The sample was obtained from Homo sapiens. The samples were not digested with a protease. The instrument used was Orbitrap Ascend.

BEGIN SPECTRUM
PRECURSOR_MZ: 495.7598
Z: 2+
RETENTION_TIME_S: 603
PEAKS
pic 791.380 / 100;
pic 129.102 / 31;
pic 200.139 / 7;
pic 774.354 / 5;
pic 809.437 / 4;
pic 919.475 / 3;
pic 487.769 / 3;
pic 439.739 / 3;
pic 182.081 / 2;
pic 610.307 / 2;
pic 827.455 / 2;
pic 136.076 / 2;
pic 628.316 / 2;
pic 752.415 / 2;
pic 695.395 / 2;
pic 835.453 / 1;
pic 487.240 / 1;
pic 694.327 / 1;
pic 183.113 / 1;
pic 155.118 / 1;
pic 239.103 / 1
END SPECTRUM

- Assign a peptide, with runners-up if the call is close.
  AKPRNQGGY
Estimated probability: 0.99

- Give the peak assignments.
  136.076 is Y immonium; 182.081 is y1; 183.113 is b2-NH3; 200.139 is b2; 239.103 is y2; 610.307 is int PRNQGG; 694.327 is y6; 695.395 is b6; 752.415 is b7; 774.354 is y7-NH3; 791.380 is y7; 809.437 is b8; 919.475 is y8

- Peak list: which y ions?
  y1, y2, y6, y7 and y8.